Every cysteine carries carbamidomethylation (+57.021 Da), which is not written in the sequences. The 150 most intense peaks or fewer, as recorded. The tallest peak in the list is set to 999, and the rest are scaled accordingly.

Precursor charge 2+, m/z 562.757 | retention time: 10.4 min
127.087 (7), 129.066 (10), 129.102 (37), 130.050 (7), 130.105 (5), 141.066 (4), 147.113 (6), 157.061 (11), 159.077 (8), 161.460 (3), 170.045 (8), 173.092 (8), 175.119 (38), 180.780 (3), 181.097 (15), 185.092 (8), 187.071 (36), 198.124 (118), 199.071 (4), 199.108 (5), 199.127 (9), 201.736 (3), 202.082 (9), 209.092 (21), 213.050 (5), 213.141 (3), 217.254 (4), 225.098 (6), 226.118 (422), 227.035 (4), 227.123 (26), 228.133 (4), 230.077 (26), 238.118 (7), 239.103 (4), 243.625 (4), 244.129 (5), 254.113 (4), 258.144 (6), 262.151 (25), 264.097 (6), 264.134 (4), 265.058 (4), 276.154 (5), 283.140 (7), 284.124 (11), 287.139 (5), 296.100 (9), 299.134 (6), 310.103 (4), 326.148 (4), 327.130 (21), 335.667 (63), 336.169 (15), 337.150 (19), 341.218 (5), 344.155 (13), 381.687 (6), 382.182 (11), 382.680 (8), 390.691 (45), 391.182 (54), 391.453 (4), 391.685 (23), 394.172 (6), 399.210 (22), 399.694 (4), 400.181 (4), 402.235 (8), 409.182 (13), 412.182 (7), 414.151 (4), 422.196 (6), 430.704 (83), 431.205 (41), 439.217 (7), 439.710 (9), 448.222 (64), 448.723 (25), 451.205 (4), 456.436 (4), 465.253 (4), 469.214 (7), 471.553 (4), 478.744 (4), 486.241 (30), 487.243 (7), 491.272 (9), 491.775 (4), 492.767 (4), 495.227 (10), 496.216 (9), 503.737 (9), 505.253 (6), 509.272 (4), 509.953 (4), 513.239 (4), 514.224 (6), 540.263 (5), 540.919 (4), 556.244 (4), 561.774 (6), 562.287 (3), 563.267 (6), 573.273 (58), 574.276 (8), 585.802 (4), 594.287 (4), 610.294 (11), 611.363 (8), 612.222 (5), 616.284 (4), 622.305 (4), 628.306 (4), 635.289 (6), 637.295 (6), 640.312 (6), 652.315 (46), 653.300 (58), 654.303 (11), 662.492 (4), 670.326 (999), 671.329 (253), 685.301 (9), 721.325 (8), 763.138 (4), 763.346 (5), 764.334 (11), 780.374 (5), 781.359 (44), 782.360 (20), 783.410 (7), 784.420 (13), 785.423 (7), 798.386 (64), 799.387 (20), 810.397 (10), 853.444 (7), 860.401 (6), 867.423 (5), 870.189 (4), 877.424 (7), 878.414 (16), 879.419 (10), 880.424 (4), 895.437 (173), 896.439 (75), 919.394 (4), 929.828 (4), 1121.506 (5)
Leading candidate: (+43.01)-GEPQPSSHSR
Estimated confidence: 0.99
Elemental formula: C44H69N17O18
Theoretical neutral mass: 1123.5006 Da
Intensity explained: 79%
Organism: Homo sapiens
Residues the ladder does not order: G1-E2
Fragment assignments: 670.326 [y6+] | 226.118 [int PQ] | 671.329 [y6+ iso1] | 895.437 [y8+] | 198.124 [int PQ-CO] | 896.439 [y8+ iso1] | 798.386 [y7+] | 448.222 [y8++] | 335.667 [y6++] | 573.273 [y5+] | 653.300 [y6-NH3+] | 391.182 [y7-NH3++] | 652.315 [y6-H2O+] | 390.691 [y7-H2O++] | 781.359 [y7-NH3+] | 175.119 [y1+] | 486.241 [y4+] | 227.123 [int PQ iso1] | 230.077 [b2+] | 262.151 [y2+] | 448.723 [y8++ iso1] | 391.685 [y7-NH3++ iso1] | 399.210 [y3+] | 327.130 [b3+] | 799.387 [y7+ iso1] | 782.360 [y7-NH3+ iso1] | 878.414 [y8-NH3+] | 336.169 [y6++ iso1] | 409.182 [int PSSH] | 654.303 [y6-NH3+ iso1] | 382.182 [y3-NH3+] | 879.419 [y8-NH3+ iso1] | 496.216 [int PSSHS] | 202.082 [a2+] | 199.127 [int PQ-CO iso1] | 439.710 [y8-NH3++] | 503.737 [y9-H2O++] | 185.092 [int PS] | 574.276 [y5+ iso1] | 877.424 [y8-H2O+] | 469.214 [y4-NH3+] | 439.217 [y8-H2O++] | 487.243 [y4+ iso1] | 225.098 [int SH] | 299.134 [a3+] | 287.139 [y5++] | 780.374 [y7-H2O+] | 880.424 [y8-NH3+ iso2] | 400.181 [int QPSS] | 399.694 [y7++] | 556.244 [y5-NH3+]

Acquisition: Source species: Homo sapiens. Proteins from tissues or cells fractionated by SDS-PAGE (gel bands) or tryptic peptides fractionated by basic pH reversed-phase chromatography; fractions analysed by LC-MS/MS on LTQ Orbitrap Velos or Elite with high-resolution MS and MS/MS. Conditions of this sample: clinical group: histologically normal; time: adult; material: monocytes; extract: basic reversed-phase peptide fractionation; method: basic reversed-phase fractionation, LTQ Orbitrap Elite; fraction: 17. The proteins were cleaved with trypsin. Fragmented using HCD.